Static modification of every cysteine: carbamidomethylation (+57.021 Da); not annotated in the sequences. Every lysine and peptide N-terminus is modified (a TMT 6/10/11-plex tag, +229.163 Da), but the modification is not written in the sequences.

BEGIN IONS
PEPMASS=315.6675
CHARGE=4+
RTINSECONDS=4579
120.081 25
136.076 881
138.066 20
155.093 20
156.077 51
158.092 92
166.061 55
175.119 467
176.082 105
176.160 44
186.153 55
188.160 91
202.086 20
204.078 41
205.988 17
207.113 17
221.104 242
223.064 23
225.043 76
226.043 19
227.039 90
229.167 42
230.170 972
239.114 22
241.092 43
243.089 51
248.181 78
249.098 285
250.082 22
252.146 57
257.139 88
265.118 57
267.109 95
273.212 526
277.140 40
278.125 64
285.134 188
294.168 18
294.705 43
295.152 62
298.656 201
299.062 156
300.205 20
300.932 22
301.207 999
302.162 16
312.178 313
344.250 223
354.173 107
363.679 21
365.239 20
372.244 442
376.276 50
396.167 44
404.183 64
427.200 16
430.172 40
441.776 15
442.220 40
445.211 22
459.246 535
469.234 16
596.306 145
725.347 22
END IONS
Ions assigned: y1 at 175.119, y2 at 312.178, y3 at 459.246, y4 at 596.306, y4^2+ at 298.656, y5 at 725.347, b1 at 301.207, b2 at 372.244, y1-NH3 at 158.092, y2-H2O at 294.168, y2-NH3 at 295.152, y3-NH3 at 442.220, y5-H2O^2+ at 354.173, a1 at 273.212, a2 at 344.250, internal-EH-CO at 239.114, internal-EH-H2O at 249.098, internal-HF-CO at 257.139, internal-EH at 267.109, internal-HF at 285.134, internal-YEH at 430.172, imm. F at 120.081, imm. Y at 136.076, tag ion at 230.170
Match: AAYEHFHR
Posterior probability: 0.99
Competing matches: none
PTMs: only the fixed ones
Elemental formula: C55[13C]4H83N16[15N]O14
Calculated mass: 1258.6410 Da
Error: -0.1 ppm
Intensity explained: 78%
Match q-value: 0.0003
Organism: Homo sapiens
Observed mass: 1258.641 Da
Order not fixed by the main ion series: none

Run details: Sample species: Homo sapiens. Sample details: material: lung tissue; clinical group: never-smoker lung adenocarcinoma without EGFR or ALK alteration; extract: tryptic peptides, high-pH reversed-phase fraction, global proteome; fraction: 19. The proteins had been digested by trypsin. Fragment spectra were generated by HCD and measured on Q Exactive.